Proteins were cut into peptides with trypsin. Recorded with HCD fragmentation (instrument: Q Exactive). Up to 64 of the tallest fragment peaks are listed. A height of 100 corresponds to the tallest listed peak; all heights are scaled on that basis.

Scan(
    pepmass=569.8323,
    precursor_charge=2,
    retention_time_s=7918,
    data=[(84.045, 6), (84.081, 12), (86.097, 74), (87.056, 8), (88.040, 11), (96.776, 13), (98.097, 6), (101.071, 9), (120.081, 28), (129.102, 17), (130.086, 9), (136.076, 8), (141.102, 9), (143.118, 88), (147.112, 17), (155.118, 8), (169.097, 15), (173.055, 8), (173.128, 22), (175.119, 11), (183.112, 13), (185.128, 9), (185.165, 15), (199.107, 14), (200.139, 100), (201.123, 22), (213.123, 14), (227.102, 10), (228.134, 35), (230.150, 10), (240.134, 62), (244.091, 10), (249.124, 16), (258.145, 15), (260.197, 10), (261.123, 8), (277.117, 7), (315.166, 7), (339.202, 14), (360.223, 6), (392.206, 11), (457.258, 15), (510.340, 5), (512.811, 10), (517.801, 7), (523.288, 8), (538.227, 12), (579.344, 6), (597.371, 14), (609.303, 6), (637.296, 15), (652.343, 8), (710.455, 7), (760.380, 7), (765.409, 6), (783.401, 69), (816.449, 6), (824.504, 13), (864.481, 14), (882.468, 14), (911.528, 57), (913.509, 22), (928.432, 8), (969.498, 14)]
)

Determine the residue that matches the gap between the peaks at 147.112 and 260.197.
Gap: 113.085 | Match: leucine or isoleucine (L/I) | Residue mass: 113.084

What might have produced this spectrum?
NLSNLSHLLK (prob. 0.99)

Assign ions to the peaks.
84.08 imm. K-NH3; 86.10 imm. L/I; 87.06 a1+; 129.10 y1-H2O+; 130.09 y1-NH3+; 147.11 y1+; 200.14 a2+; 228.13 b2+; 260.20 y2+; 315.17 b3+; 510.34 y4+; 512.81 y9++; 597.37 y5+; 710.46 y6+; 824.50 y7+; 911.53 y8+

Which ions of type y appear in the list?
y1, y2, y4, y5, y6, y7, y8 and y9.

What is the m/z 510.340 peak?
m/z 510.340: y4+, the last 4 residues (HLLK), charge 1+.

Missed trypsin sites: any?
Count: 0.

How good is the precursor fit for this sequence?
Compared with the calculated m/z (569.8326), the error amounts to -0.5 ppm.